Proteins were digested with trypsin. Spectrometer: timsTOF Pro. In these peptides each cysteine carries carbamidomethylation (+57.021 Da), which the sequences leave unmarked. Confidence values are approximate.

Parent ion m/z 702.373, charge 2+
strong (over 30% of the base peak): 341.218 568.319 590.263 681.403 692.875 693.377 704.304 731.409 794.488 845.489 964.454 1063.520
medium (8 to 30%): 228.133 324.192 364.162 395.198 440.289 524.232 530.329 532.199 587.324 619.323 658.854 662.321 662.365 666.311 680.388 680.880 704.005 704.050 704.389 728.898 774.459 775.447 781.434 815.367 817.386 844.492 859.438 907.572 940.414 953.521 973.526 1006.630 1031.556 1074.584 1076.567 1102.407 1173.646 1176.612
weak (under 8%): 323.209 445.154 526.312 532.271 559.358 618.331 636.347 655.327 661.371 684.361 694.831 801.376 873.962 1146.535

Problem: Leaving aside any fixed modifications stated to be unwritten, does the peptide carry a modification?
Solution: Nope.

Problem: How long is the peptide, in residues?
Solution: Length: 12 residues.

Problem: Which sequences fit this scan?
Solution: NLLVFINPECGK
Confidence in the match: high

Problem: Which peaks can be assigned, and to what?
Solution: 364.16 is y3, 590.26 is y5, 704.30 is y6, 817.39 is y7, 964.45 is y8, 1063.52 is y9, 532.27 is y9²⁺, 1176.61 is y10, 228.13 is b2, 341.22 is b3, 440.29 is b4, 636.35 is y11-H2O²⁺, 323.21 is b3-H2O, 324.19 is b3-NH3, 693.38 is precursor-H2O²⁺